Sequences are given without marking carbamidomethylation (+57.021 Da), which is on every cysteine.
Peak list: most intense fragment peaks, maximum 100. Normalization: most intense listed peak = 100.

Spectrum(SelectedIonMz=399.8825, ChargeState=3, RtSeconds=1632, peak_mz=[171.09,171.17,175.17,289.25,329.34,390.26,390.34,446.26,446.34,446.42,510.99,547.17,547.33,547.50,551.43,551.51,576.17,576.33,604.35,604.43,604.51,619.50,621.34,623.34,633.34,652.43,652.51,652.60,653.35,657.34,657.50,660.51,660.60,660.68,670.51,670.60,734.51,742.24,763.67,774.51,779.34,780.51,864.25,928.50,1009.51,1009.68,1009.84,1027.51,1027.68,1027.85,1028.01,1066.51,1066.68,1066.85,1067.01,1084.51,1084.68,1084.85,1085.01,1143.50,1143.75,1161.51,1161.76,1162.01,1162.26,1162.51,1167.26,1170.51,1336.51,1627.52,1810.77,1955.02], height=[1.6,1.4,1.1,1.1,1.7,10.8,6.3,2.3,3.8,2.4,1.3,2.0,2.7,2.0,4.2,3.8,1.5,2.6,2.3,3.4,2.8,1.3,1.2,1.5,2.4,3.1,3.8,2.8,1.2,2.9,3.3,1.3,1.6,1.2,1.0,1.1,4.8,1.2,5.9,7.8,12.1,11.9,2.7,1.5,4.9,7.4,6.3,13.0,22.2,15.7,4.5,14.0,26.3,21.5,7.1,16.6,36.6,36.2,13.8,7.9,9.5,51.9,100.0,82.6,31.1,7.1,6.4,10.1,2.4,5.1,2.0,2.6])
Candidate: LGTNHAGTTAVR
Est. probability: 0.60
Alternative assignments: another sequence or form [0.40]
Observed mass: 1196.626 Da
What each peak is: {"446.34": "y(4)", "547.33": "y(5)", "576.33": "b(6)-H2O", "604.43": "y(6)", "657.50": "y(7)-H2O", "734.51": "b(8)-H2O", "1009.68": "y(10)-H2O", "1027.68": "y(10)", "1066.68": "y(11)-H2O", "1084.68": "y(11)"}

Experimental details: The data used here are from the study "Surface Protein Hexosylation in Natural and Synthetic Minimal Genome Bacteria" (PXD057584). Species listed for the study: Mycoplasmoides genitalium G37 and Mycoplasma mycoides subsp. capri str. GM12. Sample details: strain: JCVI-Syn3A; material: membrane-enriched cell fraction; genotype: synthetic minimal genome; medium: SP4 medium with 3 mg/mL maltose; time: stationary phase; extract: trypsin/Lys-C digest, C18 cleanup. Cleavage enzyme: trypsin. The instrument used was LTQ Orbitrap Velos Pro. Fragments were measured at unit resolution, so match them within 0.5 m/z.